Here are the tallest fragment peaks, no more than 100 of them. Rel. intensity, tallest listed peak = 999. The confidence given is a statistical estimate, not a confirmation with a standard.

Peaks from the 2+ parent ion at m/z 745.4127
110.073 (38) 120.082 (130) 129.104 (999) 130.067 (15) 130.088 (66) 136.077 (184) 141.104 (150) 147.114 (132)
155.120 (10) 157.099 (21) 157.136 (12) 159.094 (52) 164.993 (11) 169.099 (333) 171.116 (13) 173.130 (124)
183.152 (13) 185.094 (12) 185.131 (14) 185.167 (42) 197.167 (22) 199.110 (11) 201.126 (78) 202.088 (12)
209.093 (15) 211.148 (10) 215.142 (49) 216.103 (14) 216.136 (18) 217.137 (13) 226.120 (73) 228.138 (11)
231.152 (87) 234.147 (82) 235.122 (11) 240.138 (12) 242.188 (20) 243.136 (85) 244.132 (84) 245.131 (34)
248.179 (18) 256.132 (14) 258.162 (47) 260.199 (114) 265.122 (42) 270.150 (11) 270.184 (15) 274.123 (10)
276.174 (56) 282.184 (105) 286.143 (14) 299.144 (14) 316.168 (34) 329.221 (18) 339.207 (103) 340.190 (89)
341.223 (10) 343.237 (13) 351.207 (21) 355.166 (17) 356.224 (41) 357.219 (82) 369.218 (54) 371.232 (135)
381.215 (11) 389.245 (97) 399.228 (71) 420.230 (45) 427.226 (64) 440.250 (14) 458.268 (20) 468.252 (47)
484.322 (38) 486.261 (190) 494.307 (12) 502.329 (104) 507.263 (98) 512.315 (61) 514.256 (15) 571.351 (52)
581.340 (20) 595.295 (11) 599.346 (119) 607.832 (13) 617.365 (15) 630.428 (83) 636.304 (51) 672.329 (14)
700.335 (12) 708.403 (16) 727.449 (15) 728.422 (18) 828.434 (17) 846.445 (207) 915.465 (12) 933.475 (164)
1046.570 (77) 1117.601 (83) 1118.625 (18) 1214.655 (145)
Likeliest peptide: unknown

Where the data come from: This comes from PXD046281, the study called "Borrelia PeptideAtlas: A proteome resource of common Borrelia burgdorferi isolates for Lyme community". In terms of species, the sample is from Borreliella burgdorferi. Experimental condition: strain: B31; time: stationary phase; method: Q Exactive.